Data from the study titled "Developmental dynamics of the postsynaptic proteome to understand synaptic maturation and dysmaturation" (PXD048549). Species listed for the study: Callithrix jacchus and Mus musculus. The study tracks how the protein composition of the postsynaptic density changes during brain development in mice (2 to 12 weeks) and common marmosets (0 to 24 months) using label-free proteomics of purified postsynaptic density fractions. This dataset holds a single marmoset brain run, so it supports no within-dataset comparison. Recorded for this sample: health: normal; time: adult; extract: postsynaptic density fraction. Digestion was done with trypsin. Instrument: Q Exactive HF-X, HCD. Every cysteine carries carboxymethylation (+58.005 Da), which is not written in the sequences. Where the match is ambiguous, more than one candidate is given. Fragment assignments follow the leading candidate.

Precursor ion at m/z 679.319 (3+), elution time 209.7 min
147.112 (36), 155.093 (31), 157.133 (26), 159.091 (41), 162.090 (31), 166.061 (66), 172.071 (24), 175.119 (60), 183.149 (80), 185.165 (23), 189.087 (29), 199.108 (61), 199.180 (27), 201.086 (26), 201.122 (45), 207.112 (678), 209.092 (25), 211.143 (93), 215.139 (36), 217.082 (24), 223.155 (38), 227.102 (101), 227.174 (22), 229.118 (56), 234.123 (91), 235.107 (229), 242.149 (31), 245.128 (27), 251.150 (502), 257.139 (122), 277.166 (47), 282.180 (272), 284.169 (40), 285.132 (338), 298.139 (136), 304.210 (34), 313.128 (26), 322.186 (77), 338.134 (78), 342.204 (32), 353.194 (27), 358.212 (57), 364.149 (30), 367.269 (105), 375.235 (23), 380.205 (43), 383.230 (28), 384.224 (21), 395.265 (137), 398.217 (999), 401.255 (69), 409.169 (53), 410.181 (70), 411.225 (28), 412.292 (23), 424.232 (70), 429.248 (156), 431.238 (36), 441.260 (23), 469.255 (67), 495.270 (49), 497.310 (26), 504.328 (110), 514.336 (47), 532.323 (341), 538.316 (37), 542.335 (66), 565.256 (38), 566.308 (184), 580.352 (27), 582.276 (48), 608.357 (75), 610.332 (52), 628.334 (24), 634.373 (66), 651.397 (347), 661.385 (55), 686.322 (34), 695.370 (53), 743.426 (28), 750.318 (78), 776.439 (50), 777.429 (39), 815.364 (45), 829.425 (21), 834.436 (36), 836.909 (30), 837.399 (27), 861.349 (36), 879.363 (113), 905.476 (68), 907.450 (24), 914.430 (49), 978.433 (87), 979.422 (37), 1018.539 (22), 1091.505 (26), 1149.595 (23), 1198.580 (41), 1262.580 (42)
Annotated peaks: 147.112 = y1 +K; 284.169 = y2 +H; 431.238 = y3 +F; 750.318 = y6 +GM[Oxidation]D; 879.363 = y7 +E; 978.433 = y8 +V; 1091.505 = y9 +L; 1262.580 = y11 +GN; 836.909 = y15^2; 235.107 = b2 +SF; 364.149 = b3 +E; 686.322 = y6-CH4SO; 815.364 = y7-CH4SO; 861.349 = y7-H2O; 914.430 = y8-CH4SO; 1198.580 = y11-CH4SO; 207.112 = a2
Top hit: SFEPEALGNLVEGM[Oxidation]DFHK, probability 95%
Modified residues: oxidation on M14
Chemical formula: C90H134N22O30S
Share of listed intensity explained: 19%
Bonds covered: 10 of 17
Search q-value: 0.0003
Peptide ends: one end was not made by the enzyme
Order not shown by the fragments: S1-F2, P4-L7, G8-N9, G13-D15